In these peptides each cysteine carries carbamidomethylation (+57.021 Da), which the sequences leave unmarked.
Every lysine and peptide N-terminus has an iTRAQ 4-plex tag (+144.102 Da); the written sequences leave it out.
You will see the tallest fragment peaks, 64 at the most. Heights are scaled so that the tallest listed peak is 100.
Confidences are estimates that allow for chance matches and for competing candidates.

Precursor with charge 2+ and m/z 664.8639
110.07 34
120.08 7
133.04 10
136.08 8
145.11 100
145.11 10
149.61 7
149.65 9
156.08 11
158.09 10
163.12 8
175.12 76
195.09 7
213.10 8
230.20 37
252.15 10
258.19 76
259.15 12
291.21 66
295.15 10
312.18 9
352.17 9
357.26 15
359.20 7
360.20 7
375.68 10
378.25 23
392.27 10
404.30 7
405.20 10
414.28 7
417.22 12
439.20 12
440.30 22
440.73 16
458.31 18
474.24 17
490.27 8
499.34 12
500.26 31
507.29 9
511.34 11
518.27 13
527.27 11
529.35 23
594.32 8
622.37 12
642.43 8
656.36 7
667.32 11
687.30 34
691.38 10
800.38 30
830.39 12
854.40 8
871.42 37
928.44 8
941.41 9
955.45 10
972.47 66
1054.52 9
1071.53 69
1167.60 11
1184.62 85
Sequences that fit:
1. LVTALCASGHR	99%
Mods: only the fixed ones
Mass error: -1.5 ppm
Bond coverage: 8 of 10
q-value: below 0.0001
Protein: Thymidylate kinase (Dtymk, P97930)
Protein's organism: Mus musculus
Precursor neutral mass: 1327.713 Da
Residues the ladder does not order: A7-G9
Annotation:
175.12	y1
312.18	y2
527.27	y5
687.30	y6
800.38	y7
871.42	y8
972.47	y9
1071.53	y10
258.19	b1
357.26	b2
458.31	b3
529.35	b4
642.43	b5
158.09	y1-NH3
295.15	y2-NH3
352.17	y3-NH3
439.20	y4-NH3
854.40	y8-NH3
955.45	y9-NH3
1054.52	y10-NH3
440.30	b3-H2O
511.34	b4-H2O
230.20	a1
195.09	internal GH
110.07	imm(H)
133.04	imm(C(cam))
145.11	cleaved tag

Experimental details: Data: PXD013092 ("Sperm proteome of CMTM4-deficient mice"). Sample organism: Mus musculus. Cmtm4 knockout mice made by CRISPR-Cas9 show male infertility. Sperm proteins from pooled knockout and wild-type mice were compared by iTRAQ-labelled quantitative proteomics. Recorded for this sample: material: sperm; itraq mix: Cmtm4 knockout and wild type. The protease here was trypsin. Instrument | Q Exactive.